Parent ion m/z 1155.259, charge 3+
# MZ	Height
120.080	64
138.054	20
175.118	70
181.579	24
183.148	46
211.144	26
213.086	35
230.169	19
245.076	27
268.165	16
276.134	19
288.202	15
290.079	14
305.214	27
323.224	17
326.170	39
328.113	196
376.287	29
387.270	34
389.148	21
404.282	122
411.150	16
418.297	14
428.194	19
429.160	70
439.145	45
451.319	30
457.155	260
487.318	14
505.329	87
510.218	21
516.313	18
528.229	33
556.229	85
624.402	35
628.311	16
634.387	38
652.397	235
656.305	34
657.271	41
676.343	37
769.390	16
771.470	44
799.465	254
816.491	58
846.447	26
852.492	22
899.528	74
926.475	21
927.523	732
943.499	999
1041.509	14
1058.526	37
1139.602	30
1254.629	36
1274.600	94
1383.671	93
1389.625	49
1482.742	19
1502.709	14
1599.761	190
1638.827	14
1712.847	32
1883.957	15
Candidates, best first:
1. [TMTpro]-VTFFQPDDEVVGILPLDSEDPGLC[Carbamidomethyl]EVIR - 0.99
PTMs: a TMTpro tag on the N-terminus and carbamidomethylation on C24; Formula: C149[13C]7H244N34[15N]2O50S; Backbone bonds with an ion: 23 of 27; Protein's organism: Mus musculus; Order not shown by the fragments: P6-D7, V11-G12, S18-E19, G22-L23
Peak annotations: 120.080: imm(F), 175.118: y1, 183.148: int. LP-CO, 211.144: int. LP, 213.086: int. PD, 245.076: int. DE, 268.165: int. PGL, 276.134: int. FQ, 288.202: y2, 290.079: int. C[Carbamidomethyl]E, 305.214: cleaved tag, 326.170: int. PLD, 328.113: int. PDD, 376.287: a1, 387.270: y3, 389.148: int. C[Carbamidomethyl]EV, 404.282: b1, 428.194: int. PGLC[Carbamidomethyl], 429.160: int. SEDP, 457.155: int. PDDE, 487.318: b2-H2O, 505.329: b2, 516.313: y4, 624.402: a3, 634.387: b3-H2O, 652.397: b3, 656.305: int. PGLC[Carbamidomethyl]EV, 657.271: int. PLDSED, 676.343: y5, 771.470: a4, 799.465: b4, 846.447: y7, 899.528: a5, 926.475: y8-NH3, 927.523: b5, 943.499: y8, 1041.509: y9-NH3, 1058.526: y9, 1139.602: b7, 1254.629: b8, 1274.600: y11, 1383.671: b9, 1389.625: y12, 1482.742: b10, 1502.709: y13, 1599.761: y14, 1638.827: b12, 1712.847: y15

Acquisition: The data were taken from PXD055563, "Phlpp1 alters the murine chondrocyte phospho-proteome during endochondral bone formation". The sample analysed here came from Mus musculus. Experimental condition: material: chondrocytes; extract: total protein (unenriched); fraction: 11. Enzyme: trypsin. Measured on Orbitrap Fusion Lumos.